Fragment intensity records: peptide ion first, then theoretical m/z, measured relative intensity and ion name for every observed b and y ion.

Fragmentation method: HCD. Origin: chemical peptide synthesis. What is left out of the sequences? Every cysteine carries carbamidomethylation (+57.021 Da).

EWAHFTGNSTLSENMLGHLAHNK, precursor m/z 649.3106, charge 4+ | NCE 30
147.113 72 "y1+"
261.156 91 "y2+"
398.215 112 "y3+"
469.252 122 "y4+"
510.774 33 "y9++"
524.225 28 "b4+"
567.795 169 "y10++"
582.336 40 "y5+"
632.317 198 "y11++"
671.294 31 "b5+"
675.833 999 "y12++"
719.395 75 "y6+"
732.375 520 "y13++"
776.416 221 "y7+"
782.899 210 "y14++"
826.415 33 "y15++"
889.500 102 "y8+"
943.406 69 "b8+"
1020.541 28 "y9+"
1134.584 31 "y10+"

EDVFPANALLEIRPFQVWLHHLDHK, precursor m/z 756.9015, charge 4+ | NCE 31
147.113 67 "y1+"
245.077 568 "b2+"
284.172 269 "y2+"
344.145 509 "b3+"
393.704 20 "y6++"
399.199 30 "y3+"
450.246 51 "y7++"
491.214 51 "b4+"
512.283 30 "y4+"
543.286 15 "y8++"
588.266 17 "b5+"
609.337 22 "y14+++"
649.342 62 "y5+"
690.046 18 "y16+++"
727.741 34 "y17+++"
751.420 109 "y18+++"
778.910 28 "y12++"
783.420 47 "b14++"
786.401 89 "y6+"
789.434 91 "y19+++"
813.113 53 "y20+++"
845.464 999 "y21+++"
856.960 24 "y13++"
894.487 306 "y22+++"
899.485 27 "y7+"
913.502 119 "y14++"
927.510 18 "y23+++"
970.517 28 "b17++"
978.024 86 "y15++"
1034.566 223 "y16++"
1085.564 29 "y8+"
1091.108 141 "y17++"
1126.626 277 "y18++"
1183.648 138 "y19++"
1184.632 131 "y9+"
1219.166 83 "y20++"
1267.693 28 "y21++"

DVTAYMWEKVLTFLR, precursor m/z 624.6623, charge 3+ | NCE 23
175.119 10 "y1+"
215.103 181 "b2+"
316.150 47 "b3+"
387.187 12 "b4+"
435.271 13 "y3+"
536.319 77 "y4+"
562.758 10 "b9++"
596.348 56 "y9++"
649.403 52 "y5+"
661.868 63 "y10++"
743.400 256 "y11++"
778.918 198 "y12++"
829.442 999 "y13++"
1005.609 12 "y8+"
1223.577 9 "b10+"

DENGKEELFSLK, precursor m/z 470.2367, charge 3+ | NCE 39
147.113 999 "y1+"
245.077 273 "b2+"
247.652 16 "y4++"
260.197 378 "y2+"
347.229 538 "y3+"
494.297 458 "y4+"
497.284 41 "y8++"
525.795 71 "y9++"
582.817 29 "y10++"
607.381 145 "y5+"
673.279 48 "b6+"
736.424 117 "y6+"
802.321 49 "b7+"
865.467 237 "y7+"

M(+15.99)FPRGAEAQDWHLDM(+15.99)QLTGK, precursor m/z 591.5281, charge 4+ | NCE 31
147.113 204 "y1+"
204.134 212 "y2+"
295.111 95 "b2+"
305.182 217 "y3+"
403.187 75 "b7++"
418.266 64 "y4+"
438.705 38 "b8++"
496.570 29 "y12+++"
520.249 79 "y13+++"
529.769 226 "y9++"
605.286 44 "b5+"
622.808 558 "y10++"
676.324 80 "b6+"
680.322 163 "y11++"
690.334 999 "y18+++"
693.360 120 "y6+"
739.357 198 "y19+++"
779.870 221 "y13++"
805.366 81 "b7+"
808.387 200 "y7+"
844.391 55 "y14++"
876.403 62 "b8+"
921.471 216 "y8+"
1058.530 52 "y9+"

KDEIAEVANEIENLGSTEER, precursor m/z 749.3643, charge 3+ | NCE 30
175.119 66 "y1+"
304.162 75 "y2+"
393.206 16 "b7++"
396.198 17 "y7++"
433.204 27 "y3+"
485.746 24 "b9++"
534.252 78 "y4+"
550.267 130 "b10++"
557.293 32 "b5+"
574.283 19 "y10++"
621.284 156 "y5+"
671.330 27 "b12++"
678.305 999 "y6+"
686.336 95 "b6+"
728.352 41 "b13++"
784.894 48 "b14++"
785.404 164 "b7+"
791.389 177 "y7+"
856.441 86 "b8+"
905.432 270 "y8+"
907.444 29 "b17++"
970.484 83 "b9+"
1034.475 281 "y9+"
1036.487 30 "b19++"
1099.527 205 "b10+"
1147.559 64 "y10+"
1212.611 50 "b11+"
1276.602 17 "y11+"
1341.653 26 "b12+"
1390.645 16 "y12+"
1455.696 24 "b13+"

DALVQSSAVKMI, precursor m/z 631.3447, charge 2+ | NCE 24
132.102 445 "y1+"
187.071 224 "b2+"
263.142 352 "y2+"
300.155 999 "b3+"
391.237 622 "y3+"
399.224 460 "b4+"
432.236 50 "y8++"
481.771 117 "y9++"
490.306 100 "y4+"
500.277 188 "b10++"
527.282 235 "b5+"
538.313 78 "y10++"
561.343 69 "y5+"
565.797 171 "b11++"
614.314 88 "b6+"
648.375 168 "y6+"
735.407 438 "y7+"
772.384 113 "b8+"
863.466 706 "y8+"
871.452 376 "b9+"
962.534 397 "y9+"
999.547 75 "b10+"
1075.618 96 "y10+"
1130.587 290 "b11+"

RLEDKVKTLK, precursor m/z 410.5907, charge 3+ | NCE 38
147.113 381 "y1+"
245.173 6 "y4++"
260.197 173 "y2+"
270.192 194 "b2+"
294.708 11 "y5++"
358.755 15 "y6++"
361.245 260 "y3+"
399.235 363 "b3+"
416.269 58 "y7++"
435.264 56 "b7++"
485.788 38 "b8++"
489.340 185 "y4+"
514.262 999 "b4+"
542.330 15 "b9++"
588.408 111 "y5+"
642.357 448 "b5+"
741.425 112 "b6+"
869.520 48 "b7+"

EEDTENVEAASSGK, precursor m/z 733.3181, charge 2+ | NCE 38
147.113 177 "y1+"
204.134 398 "y2+"
259.092 218 "b2+"
291.166 604 "y3+"
374.119 66 "b3+"
378.198 999 "y4+"
449.235 642 "y5+"
475.167 63 "b4+"
520.273 758 "y6+"
649.315 785 "y7+"
748.384 345 "y8+"
862.427 402 "y9+"
991.469 193 "y10+"
1092.517 72 "y11+"
1207.544 90 "y12+"